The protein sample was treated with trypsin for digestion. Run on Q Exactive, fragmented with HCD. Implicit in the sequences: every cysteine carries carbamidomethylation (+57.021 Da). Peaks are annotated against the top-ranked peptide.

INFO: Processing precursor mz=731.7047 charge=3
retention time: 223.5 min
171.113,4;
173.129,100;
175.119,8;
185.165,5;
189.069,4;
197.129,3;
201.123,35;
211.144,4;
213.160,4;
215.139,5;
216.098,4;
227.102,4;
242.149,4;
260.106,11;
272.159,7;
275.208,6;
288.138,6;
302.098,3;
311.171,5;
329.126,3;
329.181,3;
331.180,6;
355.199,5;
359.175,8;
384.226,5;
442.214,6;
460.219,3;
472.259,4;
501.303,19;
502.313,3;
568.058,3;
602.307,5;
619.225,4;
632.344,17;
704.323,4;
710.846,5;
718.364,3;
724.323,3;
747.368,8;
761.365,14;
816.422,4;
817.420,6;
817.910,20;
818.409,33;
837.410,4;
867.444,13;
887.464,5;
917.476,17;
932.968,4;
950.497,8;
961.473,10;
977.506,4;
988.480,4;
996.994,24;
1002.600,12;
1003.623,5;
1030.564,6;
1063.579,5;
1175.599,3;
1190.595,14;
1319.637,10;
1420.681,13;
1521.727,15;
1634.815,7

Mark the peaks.
275.21 y2 +KK
501.30 y4 +PE
632.34 y5 +M
747.37 y6 +D
818.41 y7 +A
917.48 y8 +V
1030.56 y9 +I
1190.60 y10 +C
1319.64 y11 +E
1420.68 y12 +T
710.85 y12^2
1521.73 y13 +T
761.37 y13^2
1634.82 y14 +L
817.91 y14^2
867.44 y15^2 +V
932.97 y16^2 +M
961.47 y17^2 +G
996.99 y18^2 +A
201.12 b2 +SI
272.16 b3 +A
329.18 b4 +G
460.22 b5 +M
242.15 y4-18^2
988.48 y18-17^2
311.17 b4-18
442.21 b5-18
173.13 a2
171.11 internal VA
185.17 internal VL-28
189.07 internal GM
197.13 internal LT-18
213.16 internal VL
215.14 internal LT
227.10 internal PE
260.11 internal AGM
288.14 internal GMV
355.20 internal PEK
359.18 internal AGMV

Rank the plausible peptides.
SIAGMVLTTECIVADMPEKK
Match confidence: very strong, 99%

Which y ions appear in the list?
y2, y4, y5, y6, y7, y8, y9, y10, y11, y12, y13, y14, y15, y16, y17 and y18.

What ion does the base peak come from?
What appears at m/z 173.129 is a2, namely the first 2 residues (SI), charge 1+, minus CO.

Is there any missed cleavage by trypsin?
Cleavage did not occur after K19; the total is 1.